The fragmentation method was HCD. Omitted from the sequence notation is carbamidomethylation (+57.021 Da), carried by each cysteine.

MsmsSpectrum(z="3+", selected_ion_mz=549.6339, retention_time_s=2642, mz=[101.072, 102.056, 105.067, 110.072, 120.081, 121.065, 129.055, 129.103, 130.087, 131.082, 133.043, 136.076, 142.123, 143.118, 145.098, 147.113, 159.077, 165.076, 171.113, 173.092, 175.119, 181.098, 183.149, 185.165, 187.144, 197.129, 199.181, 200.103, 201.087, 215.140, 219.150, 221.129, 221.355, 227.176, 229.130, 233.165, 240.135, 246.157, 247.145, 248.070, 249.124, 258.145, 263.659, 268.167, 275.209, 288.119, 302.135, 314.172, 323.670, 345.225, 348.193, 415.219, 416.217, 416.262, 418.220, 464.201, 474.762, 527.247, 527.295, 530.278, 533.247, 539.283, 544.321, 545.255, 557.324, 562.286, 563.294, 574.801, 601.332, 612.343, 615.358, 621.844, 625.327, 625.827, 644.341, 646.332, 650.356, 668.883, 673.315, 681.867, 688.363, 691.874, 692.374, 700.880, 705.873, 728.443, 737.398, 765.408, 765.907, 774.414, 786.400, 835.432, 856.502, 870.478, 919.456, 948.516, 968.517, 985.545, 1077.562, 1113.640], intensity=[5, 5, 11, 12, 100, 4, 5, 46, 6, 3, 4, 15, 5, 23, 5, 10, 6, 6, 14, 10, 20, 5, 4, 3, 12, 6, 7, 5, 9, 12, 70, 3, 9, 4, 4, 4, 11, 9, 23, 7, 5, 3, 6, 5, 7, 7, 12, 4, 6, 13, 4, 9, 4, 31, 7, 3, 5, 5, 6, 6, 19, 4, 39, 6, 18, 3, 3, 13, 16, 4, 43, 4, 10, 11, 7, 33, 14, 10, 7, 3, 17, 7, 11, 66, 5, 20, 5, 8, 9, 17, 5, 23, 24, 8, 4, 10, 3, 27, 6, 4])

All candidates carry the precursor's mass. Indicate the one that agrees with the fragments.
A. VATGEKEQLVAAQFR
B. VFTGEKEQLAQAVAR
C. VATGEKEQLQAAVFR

The answer is B.

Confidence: almost certain
What each peak is: {"Imm-Q": 101.072, "Imm-E": 102.056, "Imm-F": 120.081, "int. TG-CO": 131.082, "int. AV-CO": 143.118, "int. TG": 159.077, "int. AV": 171.113, "y1+": 175.119, "int. AQ": 200.103, "a2+": 219.150, "int. FT-CO": 221.129, "int. EK-H2O": 240.135, "y2+": 246.157, "b2+": 247.145, "int. FT": 249.124, "int. EK": 258.145, "int. TGE": 288.119, "y3+": 345.225, "b3+": 348.193, "int. TGEK": 416.217, "y4+": 416.262, "y5-NH3+": 527.295, "y5+": 544.321, "y10++": 557.324, "y6+": 615.358, "y11++": 621.844, "b6-H2O+": 644.341, "y12++": 650.356, "y13-H2O++": 691.874, "b13-H2O++": 692.374, "y13++": 700.880, "y7+": 728.443, "y14-H2O++": 765.408, "y14-NH3++": 765.907, "y14++": 774.414, "y8+": 856.502, "b8+": 919.456, "y9-NH3+": 968.517, "y9+": 985.545, "y10+": 1113.640}